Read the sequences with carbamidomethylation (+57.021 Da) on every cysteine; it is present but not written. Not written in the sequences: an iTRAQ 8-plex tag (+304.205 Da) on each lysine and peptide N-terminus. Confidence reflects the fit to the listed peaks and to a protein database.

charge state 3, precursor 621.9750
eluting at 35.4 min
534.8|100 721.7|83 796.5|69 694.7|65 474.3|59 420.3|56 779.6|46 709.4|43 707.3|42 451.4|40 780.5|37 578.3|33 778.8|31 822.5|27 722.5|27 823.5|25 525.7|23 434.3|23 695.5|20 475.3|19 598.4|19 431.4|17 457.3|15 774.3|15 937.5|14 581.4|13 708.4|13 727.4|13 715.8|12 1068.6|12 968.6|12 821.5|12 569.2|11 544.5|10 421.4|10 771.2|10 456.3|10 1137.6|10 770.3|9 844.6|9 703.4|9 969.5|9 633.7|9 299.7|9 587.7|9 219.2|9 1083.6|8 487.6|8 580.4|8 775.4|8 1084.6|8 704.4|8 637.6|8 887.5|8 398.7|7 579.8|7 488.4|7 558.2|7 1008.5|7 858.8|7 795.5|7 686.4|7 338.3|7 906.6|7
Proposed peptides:
1. EFQSPDEEM(ox)K (0.90)
Molecular formula: C66[13C]14H126N18[15N]2O28S | Calculated mass: 1862.9182 Da | Matched intensity: 36% | Bond coverage: 8 of 9 | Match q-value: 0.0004 | Residues whose order the peaks leave open: P5-D6
Fragment matches:
y1: 451.4
y2: 598.4
y2++: 299.7
y3: 727.4
y6: 1068.6
y6++: 534.8
y7++: 578.3
y9++: 715.8
b1: 434.3
b2: 581.4
b3: 709.4
b4: 796.5
b4++: 398.7
b6: 1008.5
b9++: 707.3
y2-H2O: 580.4
b7++ or y7-H2O++: 569.2
b7 or y7-H2O: 1137.6

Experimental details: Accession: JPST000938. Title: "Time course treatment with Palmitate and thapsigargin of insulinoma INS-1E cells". Sample: Rattus rattus. Experimental condition: material: INS-1E insulinoma cells; strain: INS-1E. Protease used: trypsin. Spectra were recorded on LTQ Orbitrap Velos using CID fragmentation. Fragments were measured at unit resolution, so match them within 0.5 m/z.